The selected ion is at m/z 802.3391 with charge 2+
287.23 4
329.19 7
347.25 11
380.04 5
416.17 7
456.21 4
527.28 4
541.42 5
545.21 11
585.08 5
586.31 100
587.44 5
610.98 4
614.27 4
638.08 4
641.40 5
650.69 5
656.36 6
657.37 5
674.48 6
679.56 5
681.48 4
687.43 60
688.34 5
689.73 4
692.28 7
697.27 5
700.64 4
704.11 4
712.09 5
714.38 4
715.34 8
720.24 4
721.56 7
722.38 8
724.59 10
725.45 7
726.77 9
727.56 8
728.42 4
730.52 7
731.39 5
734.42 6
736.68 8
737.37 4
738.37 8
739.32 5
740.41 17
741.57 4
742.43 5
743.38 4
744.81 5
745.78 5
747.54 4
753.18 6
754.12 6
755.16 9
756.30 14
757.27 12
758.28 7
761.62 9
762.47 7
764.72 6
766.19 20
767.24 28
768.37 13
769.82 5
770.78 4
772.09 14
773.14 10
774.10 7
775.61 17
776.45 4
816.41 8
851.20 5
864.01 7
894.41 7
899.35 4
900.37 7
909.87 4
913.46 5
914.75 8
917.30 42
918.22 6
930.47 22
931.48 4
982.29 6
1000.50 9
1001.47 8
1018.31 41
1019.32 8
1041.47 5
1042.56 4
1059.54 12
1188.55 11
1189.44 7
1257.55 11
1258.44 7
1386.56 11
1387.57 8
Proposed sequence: (+27.99)-SNGEEENETPAAEAK
Match probability: 0.75
Alternative assignments: S(+27.99)NGEEENETPAAEAK, probability 0.15
Positional isomers that this scan does not fully resolve.
Source protein: RRM domain-containing protein (TCDM_04393, V5BL51)
Position in protein: 465-479
Observed mass: 1602.664 Da
Peak identities for the leading candidate: b3 287.23, y3-18 329.19, y3 347.25, b4 416.17, b5-18 527.28, b5 545.21, y6 586.31, y6+i 587.44, y7 687.43, y7+i 688.34, y8 816.41, b8-18 899.35, b8-17 900.37, y9-17 913.46, b8 917.30, b8+i 918.22, y9 930.47, y9+i 931.48, b9-18 1000.50, b9 1018.31, b9+i 1019.32, y10-18 1041.47, y10 1059.54, y11 1188.55, y11+i 1189.44, b12 1257.55, b12+i 1258.44, b13 1386.56, b13+i 1387.57

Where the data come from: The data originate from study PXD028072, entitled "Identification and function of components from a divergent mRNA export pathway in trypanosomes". Sample: Trypanosoma cruzi Dm28c. Sample details: strain: Dm28c; treatment: pull-down bait TcSub2. The peptides result from digestion with trypsin. Spectra from LTQ Orbitrap XL ETD. The fragment scans are low resolution (about ±0.5 m/z).